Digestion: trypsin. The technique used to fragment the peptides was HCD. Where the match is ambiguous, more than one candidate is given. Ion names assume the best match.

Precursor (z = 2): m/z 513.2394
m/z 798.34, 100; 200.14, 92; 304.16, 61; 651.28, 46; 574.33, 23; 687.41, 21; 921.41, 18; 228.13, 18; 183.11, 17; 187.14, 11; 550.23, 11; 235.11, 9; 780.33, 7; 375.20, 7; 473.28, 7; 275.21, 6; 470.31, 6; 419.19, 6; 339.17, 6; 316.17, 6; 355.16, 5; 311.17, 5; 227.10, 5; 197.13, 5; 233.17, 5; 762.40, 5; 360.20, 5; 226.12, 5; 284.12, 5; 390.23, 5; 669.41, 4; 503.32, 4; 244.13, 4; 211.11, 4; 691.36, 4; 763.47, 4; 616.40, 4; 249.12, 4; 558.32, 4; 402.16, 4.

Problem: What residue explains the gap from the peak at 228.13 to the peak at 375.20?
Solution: The gap comes to 147.07. The residue that fits is phenylalanine (F), residue mass 147.07.

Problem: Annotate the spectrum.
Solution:
304.16 y2+
419.19 y3+
550.23 y4+
651.28 y5+
798.34 y6+
228.13 b2+
375.20 b3+
402.16 y3-NH3+
780.33 y6-H2O+
211.11 b2-NH3+
200.14 a2+
249.12 internal-FT

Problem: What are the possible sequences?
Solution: NLFTMDER
Match probability: 99%
Lower-ranked matches: nothing close

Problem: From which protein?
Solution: Valine--tRNA ligase (valS, Q8KC74), residues 153 to 160.

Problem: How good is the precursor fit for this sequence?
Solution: Calc. m/z 513.2397, error -0.5 ppm.

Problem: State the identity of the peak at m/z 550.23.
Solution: For m/z 550.23, the assignment is y4+: the last 4 residues (MDER), charge 1+.

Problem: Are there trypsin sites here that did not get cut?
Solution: There are none.